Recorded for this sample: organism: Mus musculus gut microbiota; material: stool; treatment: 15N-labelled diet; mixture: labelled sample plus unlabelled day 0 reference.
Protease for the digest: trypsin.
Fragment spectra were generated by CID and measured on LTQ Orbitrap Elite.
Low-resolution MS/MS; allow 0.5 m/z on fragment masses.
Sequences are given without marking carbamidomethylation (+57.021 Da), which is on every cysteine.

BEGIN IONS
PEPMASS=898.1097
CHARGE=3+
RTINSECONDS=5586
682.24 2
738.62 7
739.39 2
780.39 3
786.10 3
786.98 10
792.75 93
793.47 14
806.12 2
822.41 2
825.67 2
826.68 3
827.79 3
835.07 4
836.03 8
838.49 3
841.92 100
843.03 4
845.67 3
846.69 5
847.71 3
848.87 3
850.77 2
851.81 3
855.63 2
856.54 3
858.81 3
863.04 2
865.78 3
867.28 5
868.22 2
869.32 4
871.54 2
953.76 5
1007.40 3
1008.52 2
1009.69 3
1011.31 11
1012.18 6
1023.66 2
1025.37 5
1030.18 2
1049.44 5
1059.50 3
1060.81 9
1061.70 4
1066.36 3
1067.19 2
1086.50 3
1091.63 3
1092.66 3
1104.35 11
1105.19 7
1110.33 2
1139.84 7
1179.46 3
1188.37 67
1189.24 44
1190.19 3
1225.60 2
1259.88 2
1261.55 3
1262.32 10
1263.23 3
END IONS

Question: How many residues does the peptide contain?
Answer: 25 residues.

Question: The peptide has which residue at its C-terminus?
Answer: R, arginine.

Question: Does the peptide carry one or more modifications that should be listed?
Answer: No modifications to list.

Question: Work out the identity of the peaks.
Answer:
* 822.41 = y7
* 1007.40 = y9 +GQ
* 1225.60 = y11 +SM
* 1011.31 = y18^2+
* 1060.81 = y19^2+ +V
* 1104.35 = y20^2+ +S
* 1188.37 = y22^2+ +PA
* 792.75 = y22^3+
* 786.98 = y14-H2O^2+ or y22-NH3^3+
* 1008.52 = y9 13C

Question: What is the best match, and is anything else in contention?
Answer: GLFPASVDLTTDLHSMGQFIQDGSR (prob. 99%)

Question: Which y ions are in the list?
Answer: y7, y9, y11, y18, y19, y20 and y22.

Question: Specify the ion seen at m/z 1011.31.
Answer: The ion y18^2+ gives the peak at m/z 1011.31; it corresponds to the last 18 residues (DLTTDLHSMGQFIQDGSR), charge 2+.